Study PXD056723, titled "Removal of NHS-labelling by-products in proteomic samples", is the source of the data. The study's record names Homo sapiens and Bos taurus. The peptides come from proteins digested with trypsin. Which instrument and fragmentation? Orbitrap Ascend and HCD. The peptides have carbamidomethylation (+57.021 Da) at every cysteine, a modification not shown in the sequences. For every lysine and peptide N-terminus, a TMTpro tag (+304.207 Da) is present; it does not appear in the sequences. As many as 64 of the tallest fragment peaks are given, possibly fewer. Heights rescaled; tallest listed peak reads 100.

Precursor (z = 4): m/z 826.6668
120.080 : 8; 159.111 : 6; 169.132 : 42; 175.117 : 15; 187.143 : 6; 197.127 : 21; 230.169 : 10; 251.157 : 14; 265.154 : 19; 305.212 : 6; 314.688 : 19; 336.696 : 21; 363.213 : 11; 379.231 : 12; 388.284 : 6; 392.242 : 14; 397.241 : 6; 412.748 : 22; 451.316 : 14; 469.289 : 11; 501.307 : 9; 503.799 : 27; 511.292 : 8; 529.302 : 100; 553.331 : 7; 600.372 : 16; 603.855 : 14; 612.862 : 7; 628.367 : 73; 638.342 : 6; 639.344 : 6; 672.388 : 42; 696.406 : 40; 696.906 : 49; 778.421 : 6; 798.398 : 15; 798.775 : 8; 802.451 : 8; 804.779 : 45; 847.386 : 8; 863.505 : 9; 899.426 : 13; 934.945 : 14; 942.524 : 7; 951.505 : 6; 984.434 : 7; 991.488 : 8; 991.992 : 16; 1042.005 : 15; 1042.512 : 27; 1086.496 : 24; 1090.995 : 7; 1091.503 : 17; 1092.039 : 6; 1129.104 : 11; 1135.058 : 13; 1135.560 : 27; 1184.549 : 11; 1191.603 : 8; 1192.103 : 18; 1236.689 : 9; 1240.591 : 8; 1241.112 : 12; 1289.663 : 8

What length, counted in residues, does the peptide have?
Length: 27 residues.

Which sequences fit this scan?
SHVPVLSVTLASDNAQNQGELS[+79.9663]PPFRR (confident, 99%)

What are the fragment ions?
imm. F 120.08; int VP-CO 169.13; y1 175.12; int VP 197.13; b2++ 265.15; intact tag 305.21; b3++ 314.69; y5++ 336.70; b4++ 363.21; b1 392.24; int PVLS 397.24; b5++ 412.75; b6++ 469.29; a2 501.31; b7-H2O++ 503.80; b2-H2O 511.29; b2 529.30; b8-H2O++ 553.33; a3 600.37; b9-H2O++ 603.86; b9++ 612.86; b3 628.37; y5 672.39; y14-H3PO4++ 798.40; y14++ 847.39; y16-H3PO4++ 899.43; y17-H3PO4++ 934.95; y18-H3PO4++ 991.49; y18-H3PO4++ iso1 991.99; y19-H3PO4++ 1042.01; y19-H3PO4++ iso1 1042.51; y19++ 1091.00; y19++ iso1 1091.50; y21-H3PO4++ 1135.06; y21-H3PO4++ iso1 1135.56; y22-H3PO4++ 1191.60; y22-H3PO4++ iso1 1192.10; y22++ 1240.59; y24-H3PO4++ 1289.66

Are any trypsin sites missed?
The missed-cleavage count is 1, with no cut after R26.